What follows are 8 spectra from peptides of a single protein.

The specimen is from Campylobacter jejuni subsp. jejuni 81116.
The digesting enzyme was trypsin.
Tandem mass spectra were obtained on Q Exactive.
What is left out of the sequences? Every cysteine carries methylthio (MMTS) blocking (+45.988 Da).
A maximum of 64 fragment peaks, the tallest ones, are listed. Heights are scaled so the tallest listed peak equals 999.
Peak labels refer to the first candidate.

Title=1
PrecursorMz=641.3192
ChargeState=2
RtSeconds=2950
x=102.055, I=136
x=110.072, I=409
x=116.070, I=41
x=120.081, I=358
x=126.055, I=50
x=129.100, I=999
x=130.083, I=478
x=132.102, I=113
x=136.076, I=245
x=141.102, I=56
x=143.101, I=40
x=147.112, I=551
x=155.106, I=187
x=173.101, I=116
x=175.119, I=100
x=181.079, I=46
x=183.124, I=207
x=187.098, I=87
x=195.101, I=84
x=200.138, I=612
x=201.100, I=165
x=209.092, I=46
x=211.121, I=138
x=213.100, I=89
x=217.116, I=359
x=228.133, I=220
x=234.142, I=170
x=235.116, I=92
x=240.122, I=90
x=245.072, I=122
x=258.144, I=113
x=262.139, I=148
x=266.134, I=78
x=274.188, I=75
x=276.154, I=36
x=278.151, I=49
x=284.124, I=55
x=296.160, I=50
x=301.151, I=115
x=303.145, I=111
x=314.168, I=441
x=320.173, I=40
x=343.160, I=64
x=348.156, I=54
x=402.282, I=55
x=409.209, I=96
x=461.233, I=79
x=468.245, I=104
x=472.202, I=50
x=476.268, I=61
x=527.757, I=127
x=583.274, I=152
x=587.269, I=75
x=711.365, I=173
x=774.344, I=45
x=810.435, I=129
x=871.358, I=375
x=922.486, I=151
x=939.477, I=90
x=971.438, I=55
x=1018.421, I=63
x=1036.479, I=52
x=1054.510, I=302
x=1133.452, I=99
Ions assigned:
m/z 200.138: a2
m/z 147.112: y1
m/z 217.116: y2-17
m/z 1054.510: y9
m/z 136.076: imm Y
m/z 228.133: b2
m/z 711.365: y6
m/z 234.142: y2
m/z 583.274: y5
m/z 102.055: imm E
m/z 810.435: y7
m/z 527.757: y9^2
m/z 468.245: y4
m/z 939.477: y8
m/z 461.233: y8-18^2
m/z 343.160: b3
m/z 1036.479: y9-18
m/z 472.202: b4
Peptide candidates:
* NLDEVKDYASK [confident]

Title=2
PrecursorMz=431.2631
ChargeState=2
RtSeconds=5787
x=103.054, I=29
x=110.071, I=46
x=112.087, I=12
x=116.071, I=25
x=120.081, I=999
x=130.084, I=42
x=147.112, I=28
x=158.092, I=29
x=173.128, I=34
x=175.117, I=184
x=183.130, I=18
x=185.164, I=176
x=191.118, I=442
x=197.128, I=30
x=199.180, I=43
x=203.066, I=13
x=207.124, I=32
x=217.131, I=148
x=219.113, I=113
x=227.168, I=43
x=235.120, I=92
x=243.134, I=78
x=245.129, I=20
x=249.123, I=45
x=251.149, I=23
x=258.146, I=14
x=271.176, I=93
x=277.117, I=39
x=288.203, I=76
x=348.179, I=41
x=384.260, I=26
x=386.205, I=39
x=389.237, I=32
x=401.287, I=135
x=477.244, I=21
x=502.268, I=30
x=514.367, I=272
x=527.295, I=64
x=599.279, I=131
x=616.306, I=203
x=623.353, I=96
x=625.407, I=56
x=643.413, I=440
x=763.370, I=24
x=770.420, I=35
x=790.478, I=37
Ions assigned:
m/z 120.081: imm F
m/z 191.118: a2
m/z 643.413: y5
m/z 514.367: y4
m/z 175.117: y1
m/z 401.287: y3
m/z 219.113: b2
m/z 271.176: y2-17
m/z 243.134: internal-EI
m/z 288.203: y2
m/z 625.407: y5-18
m/z 249.123: internal-FE-28
m/z 277.117: internal-FE
m/z 790.478: y6
m/z 158.092: y1-17
m/z 384.260: y3-17
m/z 112.087: imm R-17
Peptide candidates:
* AFEIILR [confident]

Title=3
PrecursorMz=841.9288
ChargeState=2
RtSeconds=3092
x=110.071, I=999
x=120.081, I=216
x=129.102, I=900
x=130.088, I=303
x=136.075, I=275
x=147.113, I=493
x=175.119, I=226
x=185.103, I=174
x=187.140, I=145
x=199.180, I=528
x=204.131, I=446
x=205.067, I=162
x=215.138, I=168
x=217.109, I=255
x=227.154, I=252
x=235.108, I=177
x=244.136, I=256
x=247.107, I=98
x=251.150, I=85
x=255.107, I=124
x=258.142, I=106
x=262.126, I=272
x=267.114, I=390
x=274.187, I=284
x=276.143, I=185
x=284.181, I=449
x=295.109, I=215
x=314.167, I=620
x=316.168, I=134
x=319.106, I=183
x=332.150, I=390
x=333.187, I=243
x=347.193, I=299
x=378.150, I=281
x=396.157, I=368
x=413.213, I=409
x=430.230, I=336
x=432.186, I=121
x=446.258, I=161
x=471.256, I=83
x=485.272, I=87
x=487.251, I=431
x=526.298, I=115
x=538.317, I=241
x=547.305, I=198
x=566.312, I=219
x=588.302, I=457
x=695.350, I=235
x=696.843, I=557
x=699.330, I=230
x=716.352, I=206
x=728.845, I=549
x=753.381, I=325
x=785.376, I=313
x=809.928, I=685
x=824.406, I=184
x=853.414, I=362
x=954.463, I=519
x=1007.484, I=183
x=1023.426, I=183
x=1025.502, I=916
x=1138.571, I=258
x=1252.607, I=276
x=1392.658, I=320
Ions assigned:
m/z 110.071: imm H
m/z 1025.502: y10
m/z 129.102: y1-18
m/z 809.928: p-64^2
m/z 696.843: y14-64^2
m/z 728.845: y14^2
m/z 199.180: a2
m/z 954.463: y9
m/z 147.113: y1
m/z 588.302: y6
m/z 204.131: y2
m/z 487.251: y5
m/z 853.414: y8
m/z 430.230: y4
m/z 130.088: y1-17
m/z 1138.571: y11
m/z 699.330: y7-17
m/z 716.352: y7
m/z 319.106: internal-GM[Oxidation]N
m/z 1007.484: y10-18
Peptide candidates:
* ILGM[Oxidation]NLATHQTGPEGK [confident]

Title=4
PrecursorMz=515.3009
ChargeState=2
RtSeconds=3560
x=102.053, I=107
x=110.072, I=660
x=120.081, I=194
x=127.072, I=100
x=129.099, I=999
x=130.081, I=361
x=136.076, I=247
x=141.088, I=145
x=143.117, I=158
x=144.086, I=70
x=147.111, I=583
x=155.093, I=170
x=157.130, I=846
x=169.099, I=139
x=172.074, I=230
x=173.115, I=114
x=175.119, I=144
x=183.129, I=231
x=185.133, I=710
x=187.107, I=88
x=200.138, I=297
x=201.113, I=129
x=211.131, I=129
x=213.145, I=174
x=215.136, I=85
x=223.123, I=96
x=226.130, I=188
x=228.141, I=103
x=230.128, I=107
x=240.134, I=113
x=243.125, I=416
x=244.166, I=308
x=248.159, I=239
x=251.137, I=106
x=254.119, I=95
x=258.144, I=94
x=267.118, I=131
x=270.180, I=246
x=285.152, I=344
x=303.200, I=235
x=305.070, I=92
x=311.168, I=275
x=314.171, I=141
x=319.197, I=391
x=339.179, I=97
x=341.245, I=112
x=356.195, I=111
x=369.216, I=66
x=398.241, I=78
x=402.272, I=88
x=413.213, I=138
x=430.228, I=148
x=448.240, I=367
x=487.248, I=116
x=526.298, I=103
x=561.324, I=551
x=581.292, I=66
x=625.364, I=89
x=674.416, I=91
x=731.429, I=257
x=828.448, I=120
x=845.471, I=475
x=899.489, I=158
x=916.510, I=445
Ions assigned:
m/z 147.111: y1
m/z 561.324: y5
m/z 845.471: y8
m/z 916.510: y9
m/z 319.197: y3
m/z 448.240: y4
m/z 731.429: y7
m/z 248.159: y2
m/z 899.489: y9-17
m/z 430.228: y4-18
m/z 314.171: internal-LEA
m/z 828.448: y8-17
m/z 356.195: b4
m/z 398.241: internal-NGIL
Peptide candidates:
* IANGILEATK [confident]

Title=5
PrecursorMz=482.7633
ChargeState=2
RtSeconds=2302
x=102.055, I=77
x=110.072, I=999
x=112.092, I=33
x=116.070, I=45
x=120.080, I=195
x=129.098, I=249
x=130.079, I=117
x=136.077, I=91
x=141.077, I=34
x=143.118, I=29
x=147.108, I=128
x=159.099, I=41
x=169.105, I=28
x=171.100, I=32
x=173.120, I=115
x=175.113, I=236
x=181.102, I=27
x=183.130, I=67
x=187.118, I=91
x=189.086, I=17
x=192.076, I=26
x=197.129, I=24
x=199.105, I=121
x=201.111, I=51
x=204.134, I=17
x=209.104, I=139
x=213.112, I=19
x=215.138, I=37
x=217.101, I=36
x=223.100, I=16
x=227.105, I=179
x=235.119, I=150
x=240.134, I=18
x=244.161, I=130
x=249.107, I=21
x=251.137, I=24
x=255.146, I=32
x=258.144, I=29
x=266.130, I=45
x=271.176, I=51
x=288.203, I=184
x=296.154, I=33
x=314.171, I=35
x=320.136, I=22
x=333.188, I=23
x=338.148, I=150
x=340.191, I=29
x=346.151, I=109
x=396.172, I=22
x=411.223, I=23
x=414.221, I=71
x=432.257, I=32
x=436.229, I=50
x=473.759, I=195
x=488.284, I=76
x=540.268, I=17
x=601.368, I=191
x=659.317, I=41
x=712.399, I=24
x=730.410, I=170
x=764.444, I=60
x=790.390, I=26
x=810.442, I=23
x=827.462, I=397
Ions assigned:
m/z 110.072: imm H
m/z 827.462: y7
m/z 473.759: p-18^2
m/z 601.368: y5
m/z 288.203: y2
m/z 227.105: internal-PE
m/z 730.410: y6
m/z 235.119: b2
m/z 346.151: b3-18
m/z 102.055: imm E
m/z 488.284: y4
m/z 271.176: y2-17
m/z 659.317: b6-18
m/z 314.171: internal-EIA
m/z 712.399: y6-18
m/z 810.442: y7-17
m/z 411.223: internal-PEIA
m/z 540.268: internal-PEIAE
Peptide candidates:
* HPEIAELR [confident]

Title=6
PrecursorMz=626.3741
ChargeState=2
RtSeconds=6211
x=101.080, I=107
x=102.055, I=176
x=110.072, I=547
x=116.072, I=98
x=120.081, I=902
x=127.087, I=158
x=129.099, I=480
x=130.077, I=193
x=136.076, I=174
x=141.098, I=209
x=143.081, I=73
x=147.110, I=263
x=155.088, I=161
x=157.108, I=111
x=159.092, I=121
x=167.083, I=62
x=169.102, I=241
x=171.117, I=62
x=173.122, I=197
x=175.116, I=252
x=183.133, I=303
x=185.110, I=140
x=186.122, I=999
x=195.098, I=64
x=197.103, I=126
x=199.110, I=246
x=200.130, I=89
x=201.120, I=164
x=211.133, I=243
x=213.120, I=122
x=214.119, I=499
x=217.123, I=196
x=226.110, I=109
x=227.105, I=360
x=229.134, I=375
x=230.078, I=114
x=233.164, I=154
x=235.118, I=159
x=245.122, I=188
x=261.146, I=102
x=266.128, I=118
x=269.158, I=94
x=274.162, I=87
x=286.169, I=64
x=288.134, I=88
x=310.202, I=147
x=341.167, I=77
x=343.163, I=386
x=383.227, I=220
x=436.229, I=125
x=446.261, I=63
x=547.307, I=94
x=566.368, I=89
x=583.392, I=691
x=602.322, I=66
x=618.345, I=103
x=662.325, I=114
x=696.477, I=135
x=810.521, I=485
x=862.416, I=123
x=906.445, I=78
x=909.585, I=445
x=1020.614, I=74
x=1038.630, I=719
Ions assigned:
m/z 186.122: a2
m/z 1038.630: y9
m/z 583.392: y5
m/z 214.119: b2
m/z 810.521: y7
m/z 909.585: y8
m/z 343.163: b3
m/z 102.055: imm E
m/z 696.477: y6
m/z 157.108: y1-18
m/z 566.368: y5-17
m/z 1020.614: y9-18
Peptide candidates:
* NVEVNIPIVVR [confident]

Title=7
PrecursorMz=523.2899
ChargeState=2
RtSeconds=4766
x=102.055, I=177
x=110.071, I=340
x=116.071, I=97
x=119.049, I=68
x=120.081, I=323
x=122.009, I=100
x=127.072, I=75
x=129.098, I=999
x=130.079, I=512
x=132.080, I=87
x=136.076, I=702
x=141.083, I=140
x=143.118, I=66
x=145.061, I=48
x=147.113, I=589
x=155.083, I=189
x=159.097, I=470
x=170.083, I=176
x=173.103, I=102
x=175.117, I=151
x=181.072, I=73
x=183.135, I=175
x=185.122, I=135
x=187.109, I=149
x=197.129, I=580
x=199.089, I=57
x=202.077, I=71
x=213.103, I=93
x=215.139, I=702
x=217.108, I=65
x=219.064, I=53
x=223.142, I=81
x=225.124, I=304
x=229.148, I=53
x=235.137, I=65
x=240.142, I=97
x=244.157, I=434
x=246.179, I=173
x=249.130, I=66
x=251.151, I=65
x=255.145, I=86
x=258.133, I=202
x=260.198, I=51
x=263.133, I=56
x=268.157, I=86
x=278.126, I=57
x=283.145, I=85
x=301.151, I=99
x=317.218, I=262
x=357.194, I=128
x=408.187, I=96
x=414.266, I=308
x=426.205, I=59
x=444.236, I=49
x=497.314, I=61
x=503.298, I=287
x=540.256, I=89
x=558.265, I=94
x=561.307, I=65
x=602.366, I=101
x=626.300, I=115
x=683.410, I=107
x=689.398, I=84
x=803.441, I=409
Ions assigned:
m/z 215.139: a2
m/z 147.113: y1
m/z 803.441: y8
m/z 225.124: b2-18
m/z 503.298: y4
m/z 317.218: y3
m/z 102.055: a1
m/z 246.179: y2
m/z 357.194: internal-VWA
m/z 602.366: y5
m/z 301.151: internal-GGSV
m/z 689.398: y6
Peptide candidates:
* ELGGSVWAVK [probable]

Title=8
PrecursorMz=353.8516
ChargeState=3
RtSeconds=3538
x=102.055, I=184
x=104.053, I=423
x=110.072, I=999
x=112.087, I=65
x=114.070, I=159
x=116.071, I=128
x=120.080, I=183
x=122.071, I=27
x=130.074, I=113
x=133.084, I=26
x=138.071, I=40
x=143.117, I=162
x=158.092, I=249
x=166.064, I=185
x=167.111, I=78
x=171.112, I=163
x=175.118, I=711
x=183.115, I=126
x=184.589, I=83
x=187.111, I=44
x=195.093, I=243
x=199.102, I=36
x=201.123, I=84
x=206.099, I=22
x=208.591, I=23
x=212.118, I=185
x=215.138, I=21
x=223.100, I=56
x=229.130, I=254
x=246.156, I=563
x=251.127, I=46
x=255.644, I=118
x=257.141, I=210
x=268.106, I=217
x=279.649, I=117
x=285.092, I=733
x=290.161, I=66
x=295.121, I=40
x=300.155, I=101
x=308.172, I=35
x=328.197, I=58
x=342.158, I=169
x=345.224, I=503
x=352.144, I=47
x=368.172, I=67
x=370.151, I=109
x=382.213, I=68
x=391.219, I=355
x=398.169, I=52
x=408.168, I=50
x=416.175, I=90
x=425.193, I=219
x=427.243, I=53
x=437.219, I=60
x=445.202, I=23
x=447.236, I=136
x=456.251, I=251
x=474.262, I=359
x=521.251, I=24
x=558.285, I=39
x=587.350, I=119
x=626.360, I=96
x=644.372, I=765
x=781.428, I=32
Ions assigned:
m/z 110.072: imm H
m/z 644.372: y6
m/z 175.118: y1
m/z 246.156: y2
m/z 345.224: y3
m/z 104.053: imm M
m/z 474.262: y4
m/z 391.219: y7^2
m/z 229.130: y2-17
m/z 456.251: y4-18
m/z 158.092: y1-17
m/z 102.055: imm E
m/z 120.080: imm F
m/z 342.158: internal-FHG
m/z 171.112: internal-GL
m/z 143.117: internal-GL-28
m/z 587.350: y5
m/z 300.155: internal-GLE
m/z 626.360: y6-18
m/z 416.175: b3
m/z 382.213: y7-18^2
m/z 112.087: imm R-17
m/z 328.197: y3-17
m/z 308.172: internal-HGL
m/z 781.428: y7
m/z 208.591: b3^2
Peptide candidates:
* MFHGLEVAR [confident]

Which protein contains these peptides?
Succinate--CoA ligase [ADP-forming] subunit beta (sucC, A8FKV6).

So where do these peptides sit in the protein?
ELGGSVWAVK (37-46), NLDEVKDYASK (65-75), ILGMNLATHQTGPEGK (76-91), MFHGLEVAR (157-165), HPEIAELR (226-233), AFEIILR (301-307), IANGILEATK (328-337), NVEVNIPIVVR (338-348).

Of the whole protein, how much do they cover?
The covered part amounts to 82 of 387 residues (21%).